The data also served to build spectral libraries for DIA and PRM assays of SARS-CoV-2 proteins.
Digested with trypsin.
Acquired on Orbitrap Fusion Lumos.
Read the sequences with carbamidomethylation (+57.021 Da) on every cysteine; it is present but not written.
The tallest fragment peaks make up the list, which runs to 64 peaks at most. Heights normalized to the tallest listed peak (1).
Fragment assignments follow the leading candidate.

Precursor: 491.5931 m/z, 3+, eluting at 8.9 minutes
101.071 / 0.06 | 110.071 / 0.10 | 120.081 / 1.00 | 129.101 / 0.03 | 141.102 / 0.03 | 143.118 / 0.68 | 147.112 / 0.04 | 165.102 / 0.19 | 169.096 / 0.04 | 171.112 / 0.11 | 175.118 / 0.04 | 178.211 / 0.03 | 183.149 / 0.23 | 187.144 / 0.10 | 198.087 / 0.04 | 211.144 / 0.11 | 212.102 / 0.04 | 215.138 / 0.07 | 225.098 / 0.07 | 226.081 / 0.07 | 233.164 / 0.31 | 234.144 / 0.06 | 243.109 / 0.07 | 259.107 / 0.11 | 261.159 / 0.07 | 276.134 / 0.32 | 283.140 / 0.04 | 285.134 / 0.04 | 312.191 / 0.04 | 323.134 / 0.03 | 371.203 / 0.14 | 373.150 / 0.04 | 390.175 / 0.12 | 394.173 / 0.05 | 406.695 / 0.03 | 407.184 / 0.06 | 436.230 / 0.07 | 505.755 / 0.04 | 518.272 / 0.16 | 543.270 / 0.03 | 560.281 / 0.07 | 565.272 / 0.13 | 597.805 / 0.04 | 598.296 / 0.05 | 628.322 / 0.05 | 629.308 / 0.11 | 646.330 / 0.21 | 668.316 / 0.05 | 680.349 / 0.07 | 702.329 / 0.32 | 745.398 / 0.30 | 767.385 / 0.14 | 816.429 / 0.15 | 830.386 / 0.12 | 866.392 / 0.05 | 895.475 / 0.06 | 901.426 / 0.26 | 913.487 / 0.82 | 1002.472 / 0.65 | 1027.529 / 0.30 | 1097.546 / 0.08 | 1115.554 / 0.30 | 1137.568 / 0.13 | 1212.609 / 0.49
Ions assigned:
ion	m/z
y1+	147.112
y2+	234.144
y3+	371.203
y4+	518.272
y5+	646.330
y6+	745.398
y7+	816.429
y8+	913.487
y9+	1027.529
b2+	171.112
b5+	560.281
y1-H2O+	129.101
y5-H2O+	628.322
y5-NH3+	629.308
y8-H2O+	895.475
y9-NH3++	505.755
y10-H2O+	1137.568
a2+	143.118
int PA-CO	141.102
int PA	169.096
int NP	212.102
int HS	225.098
int LF-CO	233.164
int QN	243.109
int LF	261.159
int FQ	276.134
int NPA	283.140
int FH	285.134
int FQN	390.175
int PAVQFH	680.349
immonium Q	101.071
immonium H	110.071
immonium F	120.081
Candidate peptides: {"GLFQNPAVQFHSK": "secure"}
Formula: C68H101N19O18 | Error: +0.2 ppm | Share of listed intensity explained: 59% | Bonds covered: 10 of 12